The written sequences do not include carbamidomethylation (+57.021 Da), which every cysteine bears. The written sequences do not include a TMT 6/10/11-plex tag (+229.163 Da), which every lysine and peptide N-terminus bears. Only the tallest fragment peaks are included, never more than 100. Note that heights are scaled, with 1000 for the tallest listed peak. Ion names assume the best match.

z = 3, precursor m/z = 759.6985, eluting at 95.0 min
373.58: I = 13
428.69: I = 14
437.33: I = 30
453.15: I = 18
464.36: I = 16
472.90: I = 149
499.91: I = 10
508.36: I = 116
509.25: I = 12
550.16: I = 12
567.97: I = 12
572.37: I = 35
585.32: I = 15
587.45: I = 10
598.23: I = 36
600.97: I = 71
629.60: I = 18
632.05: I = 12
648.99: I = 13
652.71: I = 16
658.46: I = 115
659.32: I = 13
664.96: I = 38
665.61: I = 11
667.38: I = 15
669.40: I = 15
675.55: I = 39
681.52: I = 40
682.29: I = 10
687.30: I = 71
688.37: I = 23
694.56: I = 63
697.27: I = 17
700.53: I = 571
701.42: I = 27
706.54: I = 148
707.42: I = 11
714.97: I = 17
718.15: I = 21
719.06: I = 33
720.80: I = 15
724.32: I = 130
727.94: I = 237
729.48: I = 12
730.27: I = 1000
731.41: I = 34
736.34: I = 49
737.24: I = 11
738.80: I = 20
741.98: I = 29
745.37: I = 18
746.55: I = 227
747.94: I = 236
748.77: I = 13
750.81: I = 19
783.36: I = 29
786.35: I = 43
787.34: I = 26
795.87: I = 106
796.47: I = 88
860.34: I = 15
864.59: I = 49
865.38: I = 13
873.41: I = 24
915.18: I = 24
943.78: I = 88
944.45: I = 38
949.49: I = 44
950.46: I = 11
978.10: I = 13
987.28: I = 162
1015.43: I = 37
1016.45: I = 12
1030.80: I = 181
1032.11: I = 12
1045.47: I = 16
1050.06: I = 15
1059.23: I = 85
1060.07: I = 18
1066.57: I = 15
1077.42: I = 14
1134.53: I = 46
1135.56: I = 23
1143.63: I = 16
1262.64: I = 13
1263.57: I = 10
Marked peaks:
687.30	y8
786.35	y9 +V
949.49	y10 +Y
1134.53	y12 +GQ
873.41	b6
944.45	b7 +A
472.90	b7++
1015.43	b8 +A
508.36	b8++
600.97	b10++ +QG
664.96	b11++ +Q
746.55	b12++ +Y
795.87	b13++ +V
864.59	b14++ +H
915.18	b15++ +T
943.78	b16++ +G
987.28	b17++ +S
1030.80	b18++ +S
1059.23	b19++ +G
730.27	b20+++ +A
658.46	y14-H2O++
688.37	y8 isotope
787.34	y9 isotope
950.46	y10 isotope
1016.45	b8 isotope
1135.56	y12 isotope
Peptide matches:
#1 AVANCQAAQGQYVHTGSSGAA | confident, 99%
Calculated monoisotopic mass: 2276.0807 Da; Mass error: -3.1 ppm; Matched intensity: 53%; Backbone bonds with an ion: 15 of 20; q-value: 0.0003; Taxon: Rattus norvegicus; Neutral mass: 2276.074 Da; Residues the ladder does not order: A1-Q6

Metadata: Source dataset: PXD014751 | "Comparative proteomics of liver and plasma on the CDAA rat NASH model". The biological material was derived from Rattus norvegicus. The protein sample was treated with trypsin for digestion. Instrument: Orbitrap Fusion Lumos, CID. Low-resolution MS/MS; allow 0.5 m/z on fragment masses.